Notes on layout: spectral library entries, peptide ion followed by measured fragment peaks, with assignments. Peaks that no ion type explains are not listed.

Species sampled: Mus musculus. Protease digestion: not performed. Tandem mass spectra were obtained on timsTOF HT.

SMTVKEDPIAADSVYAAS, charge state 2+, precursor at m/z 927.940
mz 411.1871 abund 484 [y4], mz 419.1974 abund 161 [b4], mz 629.8021 abund 173 [b12++], mz 664.3179 abund 740 [b13-H2O++], mz 673.3236 abund 387 [b13++], mz 712.3209 abund 161 [y7],
mz 713.8433 abund 474 [b14-H2O++], mz 714.3472 abund 563 [b14-NH3++], mz 791.3604 abund 222 [b7], mz 795.3766 abund 163 [b15-H2O++], mz 795.8835 abund 293 [b15-NH3++], mz 804.3857 abund 999 [b15++],
mz 839.8992 abund 400 [b16++], mz 840.4050 abund 688 [b16++ iso1], mz 875.4274 abund 307 [b17++]
Conf.: near certain

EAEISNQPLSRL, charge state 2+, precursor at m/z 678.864
mz 201.0863 abund 40 [b2], mz 312.1175 abund 110 [b3-H2O], mz 330.1298 abund 365 [b3], mz 375.2366 abund 110 [y3], mz 415.2187 abund 61 [a4], mz 425.2025 abund 81 [b4-H2O],
mz 443.2129 abund 75 [b4], mz 488.3227 abund 91 [y4], mz 512.2323 abund 116 [b5-H2O], mz 530.2474 abund 119 [b5], mz 585.3726 abund 999 [y5], mz 626.2797 abund 49 [b6-H2O],
mz 670.3501 abund 34 [parent-NH3++], mz 713.4316 abund 237 [y6], mz 754.3405 abund 109 [b7-H2O], mz 772.3474 abund 87 [b7], mz 827.4750 abund 284 [y7], mz 896.4915 abund 35 [y8-H2O],
mz 897.4775 abund 55 [y8-NH3], mz 914.5063 abund 757 [y8], mz 1027.5885 abund 150 [y9], mz 1156.6250 abund 56 [y10]
Conf.: near certain

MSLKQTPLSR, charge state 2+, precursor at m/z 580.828
mz 191.0843 abund 51 [a2], mz 262.1468 abund 84 [y2], mz 314.1508 abund 138 [b3-H2O], mz 332.1631 abund 50 [b3], mz 351.2026 abund 51 [y6++], mz 415.2542 abund 68 [y7++],
mz 471.7920 abund 130 [y8++], mz 472.2890 abund 492 [y4], mz 515.3079 abund 240 [y9++], mz 571.8212 abund 268 [parent-H2O++], mz 572.3144 abund 117 [parent-NH3++], mz 573.3356 abund 502 [y5],
mz 588.3139 abund 43 [b5], mz 684.3646 abund 55 [y6-NH3], mz 701.3946 abund 999 [y6], mz 812.4688 abund 57 [y7-NH3], mz 829.4895 abund 352 [y7], mz 1029.6038 abund 55 [y9]
Conf.: near certain